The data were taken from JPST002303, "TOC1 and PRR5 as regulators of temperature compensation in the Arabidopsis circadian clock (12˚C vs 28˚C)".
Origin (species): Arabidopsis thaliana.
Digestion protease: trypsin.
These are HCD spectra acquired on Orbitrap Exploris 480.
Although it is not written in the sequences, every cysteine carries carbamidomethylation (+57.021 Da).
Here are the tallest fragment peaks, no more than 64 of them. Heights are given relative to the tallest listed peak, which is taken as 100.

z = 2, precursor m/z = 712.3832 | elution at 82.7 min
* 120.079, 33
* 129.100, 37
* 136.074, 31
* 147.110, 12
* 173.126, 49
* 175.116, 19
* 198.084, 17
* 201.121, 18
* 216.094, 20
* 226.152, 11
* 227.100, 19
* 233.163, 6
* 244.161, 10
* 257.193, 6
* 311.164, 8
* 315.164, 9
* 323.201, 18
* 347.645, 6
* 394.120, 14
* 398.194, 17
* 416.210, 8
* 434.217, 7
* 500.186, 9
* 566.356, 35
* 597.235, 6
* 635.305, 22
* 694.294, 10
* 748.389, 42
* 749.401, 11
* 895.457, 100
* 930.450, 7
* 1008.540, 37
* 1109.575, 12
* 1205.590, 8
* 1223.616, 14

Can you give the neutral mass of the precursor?
In daltons, 1422.752, from (m/z − 1.00728) × 2.

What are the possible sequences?
1. SINTLFLTEMVR	firm, 99%

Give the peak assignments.
ion	m/z
y7+	895.457
a2+	173.126
y6+	748.389
y8+	1008.540
immonium F	120.079
y5+	635.305
internal-NT	216.094
y1+	175.116
b2+	201.121
internal-NT-H2O	198.084
b4-H2O+	398.194
y10+	1223.616
y9+	1109.575
b3+	315.164
b4+	416.210

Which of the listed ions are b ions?
b2, b3 and b4.

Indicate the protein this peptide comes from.
NADH dehydrogenase [ubiquinone] iron-sulfur protein 8-A, mitochondrial (At1g79010, Q42599), residues 67 to 78; number of other genes with the same peptide: 1.

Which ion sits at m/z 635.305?
It is y5+ at m/z 635.305: the last 5 residues (TEMVR), charge 1+.